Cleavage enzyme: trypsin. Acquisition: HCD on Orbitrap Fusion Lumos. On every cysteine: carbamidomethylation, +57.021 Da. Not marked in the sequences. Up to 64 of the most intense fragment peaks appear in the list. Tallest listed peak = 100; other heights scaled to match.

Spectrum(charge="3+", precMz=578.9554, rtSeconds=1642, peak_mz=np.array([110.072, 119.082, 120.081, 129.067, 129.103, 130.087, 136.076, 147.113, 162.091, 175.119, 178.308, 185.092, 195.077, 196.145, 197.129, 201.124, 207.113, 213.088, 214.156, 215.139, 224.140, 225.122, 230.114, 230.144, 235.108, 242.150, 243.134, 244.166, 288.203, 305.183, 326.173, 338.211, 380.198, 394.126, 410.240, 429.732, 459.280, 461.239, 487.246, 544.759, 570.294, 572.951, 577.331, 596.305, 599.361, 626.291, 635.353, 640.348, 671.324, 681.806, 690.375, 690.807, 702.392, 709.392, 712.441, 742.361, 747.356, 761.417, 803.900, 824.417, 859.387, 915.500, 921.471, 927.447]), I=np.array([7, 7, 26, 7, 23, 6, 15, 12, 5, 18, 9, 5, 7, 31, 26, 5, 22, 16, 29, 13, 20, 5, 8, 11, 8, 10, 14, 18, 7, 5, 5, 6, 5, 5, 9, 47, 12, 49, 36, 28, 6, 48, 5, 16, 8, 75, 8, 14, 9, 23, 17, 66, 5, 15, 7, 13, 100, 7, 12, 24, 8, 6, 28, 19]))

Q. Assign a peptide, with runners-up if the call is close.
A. QLLEYDDVANDQRR 0.99

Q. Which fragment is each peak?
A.
175.12  y1
459.28  y3
230.14  y3(2+)
380.20  y6(2+)
429.73  y7(2+)
487.25  y8(2+)
544.76  y9(2+)
626.29  y10(2+)
690.81  y11(2+)
747.36  y12(2+)
803.90  y13(2+)
242.15  b2
671.32  y5-NH3
742.36  y6-NH3
681.81  y11-H2O(2+)
224.14  b2-H2O
225.12  b2-NH3
338.21  b3-NH3
859.39  b7-H2O
214.16  a2
572.95  precursor-H2O(3+)
215.14  internal-LE-CO
243.13  internal-LE
394.13  internal-YDD
136.08  Imm-Y

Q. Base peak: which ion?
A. Ion y12(2+) is the peak at m/z 747.356: the last 12 residues (LEYDDVANDQRR), charge 2+.